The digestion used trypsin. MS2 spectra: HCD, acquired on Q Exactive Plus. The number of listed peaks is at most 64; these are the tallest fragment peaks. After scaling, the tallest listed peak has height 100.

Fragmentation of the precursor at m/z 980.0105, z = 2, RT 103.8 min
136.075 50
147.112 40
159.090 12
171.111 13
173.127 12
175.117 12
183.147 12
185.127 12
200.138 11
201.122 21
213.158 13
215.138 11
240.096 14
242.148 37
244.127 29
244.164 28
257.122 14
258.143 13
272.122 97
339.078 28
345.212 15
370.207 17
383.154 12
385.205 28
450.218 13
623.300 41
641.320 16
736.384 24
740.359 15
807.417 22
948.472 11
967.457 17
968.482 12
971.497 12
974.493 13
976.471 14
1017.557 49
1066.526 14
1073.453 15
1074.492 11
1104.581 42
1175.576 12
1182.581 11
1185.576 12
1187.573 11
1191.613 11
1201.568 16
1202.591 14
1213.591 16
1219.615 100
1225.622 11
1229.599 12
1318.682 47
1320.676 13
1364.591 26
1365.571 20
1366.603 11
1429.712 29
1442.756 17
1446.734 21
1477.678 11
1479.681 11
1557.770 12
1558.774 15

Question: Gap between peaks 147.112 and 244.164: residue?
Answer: Measured gap 97.052 versus residue mass 97.053: a match to proline (P).

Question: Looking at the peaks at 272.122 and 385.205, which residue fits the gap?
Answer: For a gap of 113.083, the match is leucine or isoleucine (L/I), with residue mass 113.084.

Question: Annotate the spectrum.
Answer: 147.11 y1 | 244.16 y2 | 345.21 y3 | 623.30 y5 | 736.38 y6 | 807.42 y7 | 1017.56 y9 | 1104.58 y10 | 1219.62 y11 | 1318.68 y12 | 1446.73 y13 | 272.12 b3 | 385.21 b4 | 641.32 b6 | 1202.59 y11-NH3 | 1429.71 y13-NH3 | 1557.77 y14-NH3 | 244.13 a3 | 971.50 prec-NH3 2+ | 185.13 internal LA | 213.16 internal VL | 242.15 internal LQ | 257.12 internal QQ | 370.21 internal LQQ | 136.08 Imm-Y | 1558.77 y14-NH3 isotope

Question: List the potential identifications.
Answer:
* DGVLQQVDSPLALYDTPK: 0.99

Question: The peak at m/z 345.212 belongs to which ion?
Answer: m/z 345.212 is due to y3, that is, the last 3 residues (TPK), charge 1+.

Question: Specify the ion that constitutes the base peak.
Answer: m/z 1219.615 is due to y11, that is, the last 11 residues (DSPLALYDTPK), charge 1+.